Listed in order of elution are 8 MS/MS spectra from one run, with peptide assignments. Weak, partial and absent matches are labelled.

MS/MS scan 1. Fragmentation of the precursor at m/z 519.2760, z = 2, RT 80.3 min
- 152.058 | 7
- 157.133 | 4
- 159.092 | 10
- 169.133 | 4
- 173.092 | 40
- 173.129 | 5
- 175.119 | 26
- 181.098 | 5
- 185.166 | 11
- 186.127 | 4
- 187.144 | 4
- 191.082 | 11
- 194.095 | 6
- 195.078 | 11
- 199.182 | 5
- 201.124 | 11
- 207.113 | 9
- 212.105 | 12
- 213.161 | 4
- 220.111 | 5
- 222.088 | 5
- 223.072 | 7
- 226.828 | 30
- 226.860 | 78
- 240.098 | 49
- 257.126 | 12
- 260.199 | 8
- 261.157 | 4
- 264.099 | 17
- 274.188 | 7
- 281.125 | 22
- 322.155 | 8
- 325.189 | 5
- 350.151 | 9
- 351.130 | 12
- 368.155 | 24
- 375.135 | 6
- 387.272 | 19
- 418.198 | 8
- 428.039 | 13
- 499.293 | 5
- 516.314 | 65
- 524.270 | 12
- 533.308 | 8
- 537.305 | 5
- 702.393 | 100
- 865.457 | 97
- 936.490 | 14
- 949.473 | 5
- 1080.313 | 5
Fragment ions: 702.39 y(5) | 865.46 y(6) | 516.31 y(4) | 173.09 b(2) | 175.12 y(1) | 387.27 y(3) | 936.49 y(7) | 185.17 internal-LV-CO | 159.09 Imm-W | 350.15 internal-YW | 322.16 internal-YW-CO | 274.19 y(2) | 499.29 y(4)-NH3 | 213.16 internal-LV
Peptide call: TAYWELVR
Estimated confidence: confident, 99%

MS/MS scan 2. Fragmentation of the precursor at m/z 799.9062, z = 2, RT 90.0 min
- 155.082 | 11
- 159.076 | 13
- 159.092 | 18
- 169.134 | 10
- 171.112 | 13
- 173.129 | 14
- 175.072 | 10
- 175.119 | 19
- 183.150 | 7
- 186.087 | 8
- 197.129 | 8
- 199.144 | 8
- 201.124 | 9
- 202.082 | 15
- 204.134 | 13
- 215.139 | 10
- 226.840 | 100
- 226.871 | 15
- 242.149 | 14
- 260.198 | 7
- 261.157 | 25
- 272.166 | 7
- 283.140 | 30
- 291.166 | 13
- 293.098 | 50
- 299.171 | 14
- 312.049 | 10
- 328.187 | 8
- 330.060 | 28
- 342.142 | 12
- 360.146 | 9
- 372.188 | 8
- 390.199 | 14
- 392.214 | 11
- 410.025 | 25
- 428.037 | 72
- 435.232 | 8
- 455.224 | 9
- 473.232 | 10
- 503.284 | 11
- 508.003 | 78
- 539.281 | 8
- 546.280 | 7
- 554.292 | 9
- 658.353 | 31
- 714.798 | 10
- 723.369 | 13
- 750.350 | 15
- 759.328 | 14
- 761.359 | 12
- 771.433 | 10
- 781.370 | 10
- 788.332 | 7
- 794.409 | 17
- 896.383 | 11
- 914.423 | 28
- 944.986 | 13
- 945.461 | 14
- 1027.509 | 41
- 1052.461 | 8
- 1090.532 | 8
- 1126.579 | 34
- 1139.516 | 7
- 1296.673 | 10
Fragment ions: 1027.51 y(9) | 1126.58 y(10) | 914.42 y(8) | 202.08 b(2) | 342.14 b(4)-H2O | 392.21 y(4) | 1296.67 y(12) | 473.23 b(5) | 360.15 b(4) | 554.29 b(6)-H2O | 455.22 b(5)-H2O | 539.28 y(5)
Peptide call: SNTGLVIDPYFSGTK
Estimated confidence: confident, 99%

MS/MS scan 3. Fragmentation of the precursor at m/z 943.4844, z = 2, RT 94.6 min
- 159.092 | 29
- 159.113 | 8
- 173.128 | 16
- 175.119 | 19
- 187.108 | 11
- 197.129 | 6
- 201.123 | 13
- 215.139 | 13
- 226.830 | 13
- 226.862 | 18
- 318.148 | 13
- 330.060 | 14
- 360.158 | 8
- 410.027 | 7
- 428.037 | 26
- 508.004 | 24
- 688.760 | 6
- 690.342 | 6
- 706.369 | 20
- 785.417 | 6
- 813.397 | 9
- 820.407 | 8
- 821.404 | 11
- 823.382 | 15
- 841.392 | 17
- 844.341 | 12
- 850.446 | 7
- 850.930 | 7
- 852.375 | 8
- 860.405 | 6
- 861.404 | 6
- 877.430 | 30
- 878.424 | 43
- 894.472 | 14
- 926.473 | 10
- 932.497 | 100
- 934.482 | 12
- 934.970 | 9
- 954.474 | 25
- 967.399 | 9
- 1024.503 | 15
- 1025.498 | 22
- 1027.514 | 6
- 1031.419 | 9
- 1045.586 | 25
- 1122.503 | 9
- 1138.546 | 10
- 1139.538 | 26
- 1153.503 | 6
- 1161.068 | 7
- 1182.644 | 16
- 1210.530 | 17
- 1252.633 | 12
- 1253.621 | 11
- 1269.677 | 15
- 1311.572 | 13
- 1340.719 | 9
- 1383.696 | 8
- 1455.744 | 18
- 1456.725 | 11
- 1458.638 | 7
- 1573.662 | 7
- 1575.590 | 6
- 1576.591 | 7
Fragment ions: 932.50 y(8) | 1045.59 y(9) | 954.47 b(9) | 175.12 y(1) | 1455.74 y(13) | 841.39 b(8) | 1182.64 y(10) | 1269.68 y(11) | 823.38 b(8)-H2O | 318.15 b(3) | 934.48 precursor-H2O++ | 1252.63 y(11)-NH3 | 187.11 b(2) | 934.97 precursor-NH3++ | 1340.72 y(12) | 813.40 a(8) | 360.16 internal-MID | 159.11 a(2) | 850.45 y(15)++ | 690.34 b(13)-H2O++
Peptide call: SVMIDASHLPFAQNISR
Estimated confidence: confident, 99%
Probable co-eluting peptide: VTIDFTGSVDGEEFEGGK (2+), giving 201.12 b(2) | 821.40 b(8) | 852.38 y(8) | 1153.50 y(11) | 1210.53 y(12) | 1311.57 y(13) | 1458.64 y(14)

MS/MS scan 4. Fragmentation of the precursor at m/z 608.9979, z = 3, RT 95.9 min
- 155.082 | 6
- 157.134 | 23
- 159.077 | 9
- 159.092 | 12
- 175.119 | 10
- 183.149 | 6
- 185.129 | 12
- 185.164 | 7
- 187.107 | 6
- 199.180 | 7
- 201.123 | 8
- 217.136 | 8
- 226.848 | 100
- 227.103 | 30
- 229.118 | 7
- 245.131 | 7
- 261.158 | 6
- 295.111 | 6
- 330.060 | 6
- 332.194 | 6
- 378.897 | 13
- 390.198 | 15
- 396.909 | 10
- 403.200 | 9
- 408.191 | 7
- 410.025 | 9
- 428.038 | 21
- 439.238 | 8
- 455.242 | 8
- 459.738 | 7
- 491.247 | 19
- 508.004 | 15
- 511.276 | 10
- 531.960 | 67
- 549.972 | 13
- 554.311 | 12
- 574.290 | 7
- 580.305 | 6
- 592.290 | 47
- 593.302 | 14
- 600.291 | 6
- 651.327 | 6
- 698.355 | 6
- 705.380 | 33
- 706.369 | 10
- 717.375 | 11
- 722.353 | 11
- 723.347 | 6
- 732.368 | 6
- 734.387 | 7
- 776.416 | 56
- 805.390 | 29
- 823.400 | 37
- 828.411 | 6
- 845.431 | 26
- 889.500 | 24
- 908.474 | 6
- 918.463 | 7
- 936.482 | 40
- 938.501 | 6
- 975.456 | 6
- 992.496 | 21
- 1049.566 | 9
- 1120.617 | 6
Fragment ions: 776.42 y(7) | 592.29 y(5) | 936.48 b(8) | 823.40 b(7) | 705.38 y(6) | 805.39 b(7)-H2O | 889.50 y(8) | 491.25 y(4) | 390.20 y(3) | 722.35 b(6) | 1049.57 b(9) | 403.20 b(7)-H2O++ | 439.24 b(3) | 408.19 internal-YFP | 459.74 b(8)-H2O++ | 574.29 y(5)-H2O | 1120.62 b(10)
Peptide call: KYFPDATILALTTNEK
Estimated confidence: confident, 99%

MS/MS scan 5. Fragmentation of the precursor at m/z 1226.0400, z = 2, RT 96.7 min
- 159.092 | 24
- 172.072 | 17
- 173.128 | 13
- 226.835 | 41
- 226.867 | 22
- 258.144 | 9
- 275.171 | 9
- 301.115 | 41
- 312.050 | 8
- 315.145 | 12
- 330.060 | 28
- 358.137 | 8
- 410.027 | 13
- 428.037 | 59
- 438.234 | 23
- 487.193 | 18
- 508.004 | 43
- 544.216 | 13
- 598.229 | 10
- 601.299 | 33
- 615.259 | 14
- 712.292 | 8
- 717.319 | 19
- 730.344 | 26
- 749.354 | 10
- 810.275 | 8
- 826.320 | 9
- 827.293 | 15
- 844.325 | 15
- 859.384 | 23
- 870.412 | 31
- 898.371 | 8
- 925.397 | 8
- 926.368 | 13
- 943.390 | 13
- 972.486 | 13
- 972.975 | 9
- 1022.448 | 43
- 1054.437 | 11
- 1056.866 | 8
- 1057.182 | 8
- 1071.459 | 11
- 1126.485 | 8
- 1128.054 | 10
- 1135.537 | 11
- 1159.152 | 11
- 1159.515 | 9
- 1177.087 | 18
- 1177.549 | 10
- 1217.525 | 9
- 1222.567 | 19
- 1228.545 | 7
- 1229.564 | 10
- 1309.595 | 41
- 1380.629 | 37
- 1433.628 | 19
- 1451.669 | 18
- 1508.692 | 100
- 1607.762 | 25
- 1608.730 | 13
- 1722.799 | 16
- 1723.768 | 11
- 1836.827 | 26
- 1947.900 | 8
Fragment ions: 1508.69 y(13) | 1022.45 y(7) | 1309.60 y(10) | 301.12 b(3) | 1380.63 y(11) | 601.30 y(4) | 1836.83 y(16) | 730.34 y(5) | 1607.76 y(14) | 159.09 Imm-W | 859.38 y(6) | 438.23 y(3) | 1222.57 y(9) | 1451.67 y(12) | 487.19 b(4) | 172.07 b(2) | 1722.80 y(15) | 827.29 b(7)-NH3 | 844.33 b(7) | 615.26 b(5) | 926.37 b(8)-NH3 | 943.39 b(8) | 544.22 internal-WQND | 315.15 internal-WQ | 1071.46 b(10) | 1135.54 y(8) | 598.23 b(5)-NH3 | 258.14 y(2)-NH3 | 275.17 y(2) | 826.32 b(7)-H2O | 1217.53 precursor-NH3++ | 358.14 internal-QND
Peptide call: NGEWQNDVGAASSIYEEYYQK
Estimated confidence: confident, 99%

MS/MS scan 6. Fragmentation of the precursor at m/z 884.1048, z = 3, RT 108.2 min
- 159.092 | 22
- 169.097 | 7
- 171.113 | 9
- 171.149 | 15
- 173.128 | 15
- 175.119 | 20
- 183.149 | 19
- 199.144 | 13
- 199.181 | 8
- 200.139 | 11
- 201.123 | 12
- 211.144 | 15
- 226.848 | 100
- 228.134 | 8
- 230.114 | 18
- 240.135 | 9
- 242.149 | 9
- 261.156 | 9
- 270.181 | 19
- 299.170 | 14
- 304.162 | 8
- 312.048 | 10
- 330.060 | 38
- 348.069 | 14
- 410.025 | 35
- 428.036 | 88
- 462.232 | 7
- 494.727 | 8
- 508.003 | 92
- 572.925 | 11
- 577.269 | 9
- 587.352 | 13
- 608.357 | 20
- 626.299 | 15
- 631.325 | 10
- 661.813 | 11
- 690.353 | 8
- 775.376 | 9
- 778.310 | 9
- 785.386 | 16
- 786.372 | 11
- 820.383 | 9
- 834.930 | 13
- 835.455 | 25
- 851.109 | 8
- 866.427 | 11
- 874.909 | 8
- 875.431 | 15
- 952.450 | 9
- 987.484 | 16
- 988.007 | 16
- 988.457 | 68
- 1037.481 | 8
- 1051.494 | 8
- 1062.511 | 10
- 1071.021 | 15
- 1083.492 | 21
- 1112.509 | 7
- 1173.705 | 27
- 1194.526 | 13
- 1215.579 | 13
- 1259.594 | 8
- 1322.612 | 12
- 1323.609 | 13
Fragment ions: 988.46 y(8) | 1083.49 b(10) | 175.12 y(1) | 626.30 b(12)++ | 1215.58 y(10) | 1323.61 b(13) iso1 | 1322.61 b(13) | 661.81 b(13)++ | 952.45 b(9) | 778.31 y(6) | 775.38 b(15)++ | 494.73 y(8)++ | 304.16 y(2) | 169.10 b(2)
Peptide call: APIEFEHGAMPAAINLPLMNNDER
Estimated confidence: fairly confident, 90%

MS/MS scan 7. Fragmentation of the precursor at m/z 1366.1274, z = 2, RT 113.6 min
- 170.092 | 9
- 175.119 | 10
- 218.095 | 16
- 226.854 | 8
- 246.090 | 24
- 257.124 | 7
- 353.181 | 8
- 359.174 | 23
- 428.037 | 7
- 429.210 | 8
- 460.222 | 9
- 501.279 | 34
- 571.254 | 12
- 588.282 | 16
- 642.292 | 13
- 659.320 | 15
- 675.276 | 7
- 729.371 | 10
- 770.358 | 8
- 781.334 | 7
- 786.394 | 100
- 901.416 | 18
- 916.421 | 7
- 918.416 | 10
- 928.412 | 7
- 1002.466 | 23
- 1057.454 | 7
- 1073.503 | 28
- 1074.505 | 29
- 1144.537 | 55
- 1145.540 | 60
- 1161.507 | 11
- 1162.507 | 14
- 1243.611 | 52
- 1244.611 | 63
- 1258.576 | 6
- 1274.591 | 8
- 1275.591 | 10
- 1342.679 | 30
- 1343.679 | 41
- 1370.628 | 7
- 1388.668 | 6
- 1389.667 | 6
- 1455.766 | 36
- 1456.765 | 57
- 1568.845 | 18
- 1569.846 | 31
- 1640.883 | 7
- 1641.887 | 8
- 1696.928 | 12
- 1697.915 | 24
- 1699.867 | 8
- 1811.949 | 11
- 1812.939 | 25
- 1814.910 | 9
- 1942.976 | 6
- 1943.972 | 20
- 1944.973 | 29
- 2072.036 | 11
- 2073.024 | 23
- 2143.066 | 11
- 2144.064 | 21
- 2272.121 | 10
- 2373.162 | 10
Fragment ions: 1343.68 b(11)-H2O | 353.18 b(3)-NH3 | 1057.45 y(9) | 257.12 b(2) | 1370.63 y(12) | 928.41 y(8) | 781.33 y(7)
Peptide call: QQILTEEQYLDALEEFGDEFDAK
Estimated confidence: tentative, 60%

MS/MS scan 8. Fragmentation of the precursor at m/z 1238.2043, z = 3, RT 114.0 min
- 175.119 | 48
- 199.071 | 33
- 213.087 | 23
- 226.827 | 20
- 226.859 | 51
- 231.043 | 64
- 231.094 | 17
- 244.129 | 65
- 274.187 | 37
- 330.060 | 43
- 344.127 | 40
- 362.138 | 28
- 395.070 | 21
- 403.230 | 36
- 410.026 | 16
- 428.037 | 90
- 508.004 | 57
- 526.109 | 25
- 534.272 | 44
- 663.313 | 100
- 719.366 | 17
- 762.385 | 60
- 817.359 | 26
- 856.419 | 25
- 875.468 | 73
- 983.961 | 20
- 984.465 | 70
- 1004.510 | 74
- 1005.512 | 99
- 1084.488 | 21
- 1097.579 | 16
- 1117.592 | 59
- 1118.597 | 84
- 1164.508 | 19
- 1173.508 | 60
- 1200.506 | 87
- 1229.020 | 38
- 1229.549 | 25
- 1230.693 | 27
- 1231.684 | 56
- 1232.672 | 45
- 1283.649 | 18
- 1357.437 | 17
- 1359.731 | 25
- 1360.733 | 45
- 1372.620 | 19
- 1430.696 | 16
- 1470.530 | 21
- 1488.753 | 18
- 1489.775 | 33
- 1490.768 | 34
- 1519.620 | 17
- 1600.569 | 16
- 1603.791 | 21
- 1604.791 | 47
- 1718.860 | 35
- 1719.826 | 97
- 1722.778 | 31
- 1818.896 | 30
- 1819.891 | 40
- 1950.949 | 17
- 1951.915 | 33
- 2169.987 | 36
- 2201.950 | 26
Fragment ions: 244.13 y(2)-H2O | 344.13 b(3)-H2O | 2169.99 y(18) | 362.14 b(3) | 856.42 y(7) | 213.09 b(2)-H2O | 983.96 y(16)-NH3++ | 1372.62 y(23)++ | 719.37 y(6) | 231.09 b(2) | 1097.58 y(9) | 1430.70 y(12)
Peptide call: ETMVDTYESC(cam)DVLADFYDQFADQLHESQLDK
Estimated confidence: fairly confident, 90%

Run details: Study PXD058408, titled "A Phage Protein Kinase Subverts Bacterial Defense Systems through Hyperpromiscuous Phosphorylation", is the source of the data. Sample source (organism): Escherichia coli. Cells were lysed in guanidinium buffer, proteins precipitated on filter plates and digested with trypsin, and phosphopeptides enriched with Fe-NTA beads. Sample details: material: cells. Proteolysis was carried out with trypsin. Fragmentation mode: HCD.